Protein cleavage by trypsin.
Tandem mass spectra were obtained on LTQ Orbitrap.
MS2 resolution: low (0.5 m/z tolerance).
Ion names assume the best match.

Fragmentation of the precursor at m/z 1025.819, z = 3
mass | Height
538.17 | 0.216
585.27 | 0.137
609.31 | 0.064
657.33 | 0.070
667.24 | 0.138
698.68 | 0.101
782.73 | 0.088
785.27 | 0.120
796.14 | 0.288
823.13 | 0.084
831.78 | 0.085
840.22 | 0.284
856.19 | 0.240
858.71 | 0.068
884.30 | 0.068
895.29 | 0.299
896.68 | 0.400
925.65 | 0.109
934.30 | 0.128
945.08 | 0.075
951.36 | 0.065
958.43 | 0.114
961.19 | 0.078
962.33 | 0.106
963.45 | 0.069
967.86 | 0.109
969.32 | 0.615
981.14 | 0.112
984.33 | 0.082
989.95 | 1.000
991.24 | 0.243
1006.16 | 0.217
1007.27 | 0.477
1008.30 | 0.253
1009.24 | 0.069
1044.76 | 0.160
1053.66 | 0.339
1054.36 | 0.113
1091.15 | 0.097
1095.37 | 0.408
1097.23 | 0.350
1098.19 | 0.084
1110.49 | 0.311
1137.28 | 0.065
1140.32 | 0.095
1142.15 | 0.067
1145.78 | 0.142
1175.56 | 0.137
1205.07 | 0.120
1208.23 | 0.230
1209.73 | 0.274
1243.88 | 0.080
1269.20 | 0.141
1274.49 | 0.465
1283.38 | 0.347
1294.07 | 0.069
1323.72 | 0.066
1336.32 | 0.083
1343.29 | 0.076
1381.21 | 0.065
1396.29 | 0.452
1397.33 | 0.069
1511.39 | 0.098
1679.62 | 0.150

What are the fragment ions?
989.95: y16^2
969.32: b9
1007.27: y8-17
1274.49: y21^2
1396.29: b12
1095.37: y9
896.68: y15^2
1097.23: b10
1283.38: b11
1053.66: y17^2
1110.49: y18^2
895.29: y7
796.14: y6
840.22: y14^2
1209.73: y20^2
1008.30: y8-17 13C
991.24: b17^2
856.19: b8
1208.23: y10
1006.16: y8-18
538.17: y4
1044.76: y17-18^2
1679.62: y14
1145.78: y19^2
667.24: y5
934.30: b16^2
1205.07: b21^2
785.27: b7
1511.39: b13
1091.15: b19^2
1140.32: b20^2
782.73: y13^2
1098.19: b10 13C
1336.32: y11
1343.29: b23^2
657.33: b6
1397.33: b12 13C
951.36: b9-18

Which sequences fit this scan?
IEDAVEQAIQWLDNNQLAEVEEFEDK 99%

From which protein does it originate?
Heat shock cognate 70 kDa protein 2, putative, expressed (LOC_Os03g60620, Q84TA1), residues 577 to 602.

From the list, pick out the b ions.
b6, b7, b8, b9, b10, b11, b12, b13, b16, b17, b19, b20, b21 and b23.

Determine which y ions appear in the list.
y4, y5, y6, y7, y9, y10, y11, y13, y14, y15, y16, y17, y18, y19, y20 and y21.